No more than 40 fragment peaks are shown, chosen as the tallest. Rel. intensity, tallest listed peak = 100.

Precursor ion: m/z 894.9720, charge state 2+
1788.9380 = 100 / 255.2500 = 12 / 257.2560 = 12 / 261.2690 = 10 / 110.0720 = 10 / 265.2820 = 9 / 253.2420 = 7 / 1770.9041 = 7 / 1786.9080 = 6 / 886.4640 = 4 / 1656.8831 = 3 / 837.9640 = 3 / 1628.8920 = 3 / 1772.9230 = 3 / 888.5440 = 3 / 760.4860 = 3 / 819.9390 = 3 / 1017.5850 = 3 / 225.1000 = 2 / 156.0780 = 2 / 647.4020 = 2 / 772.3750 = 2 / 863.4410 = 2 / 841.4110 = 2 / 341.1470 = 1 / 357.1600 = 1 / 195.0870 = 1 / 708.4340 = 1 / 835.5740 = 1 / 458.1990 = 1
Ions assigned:
- 458.1990: y4
- 647.4020: b3 +(tmtpro)-LTQ
- 760.4860: b4 +I
- 888.5440: b5 +Q
- 1017.5850: b6 +E
- 1656.8831: b12
- 819.9390: b12-H2O(2+)
- 1628.8920: a12
- 886.4640: precursor-NH3(2+)
- 1788.9380: precursor
- 110.0720: imm(H)
Peptide call: (tmtpro)-LTQIQESQVTSHN (prob. 0.90)
Mods: a TMTpro tag on the N-terminus
Precursor error: -2.4 ppm
Explained intensity: 61%
Neutral mass: 1787.929 Da
Peptide ends: one end was not made by the enzyme

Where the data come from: Species sampled: Cricetulus griseus. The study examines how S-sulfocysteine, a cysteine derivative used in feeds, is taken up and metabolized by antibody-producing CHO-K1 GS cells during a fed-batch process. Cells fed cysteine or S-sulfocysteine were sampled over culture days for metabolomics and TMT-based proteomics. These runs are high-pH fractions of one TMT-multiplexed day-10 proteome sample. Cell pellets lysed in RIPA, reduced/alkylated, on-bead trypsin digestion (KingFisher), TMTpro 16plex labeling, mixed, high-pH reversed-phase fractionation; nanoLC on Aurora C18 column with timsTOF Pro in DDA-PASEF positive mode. The sample: run type: fraction series; strain: CHO-K1 GS; material: cells; extract: tryptic peptides, high pH reversed-phase fraction; fraction: fraction 2. Proteins were digested with trypsin. Mass spectrometer: timsTOF Pro.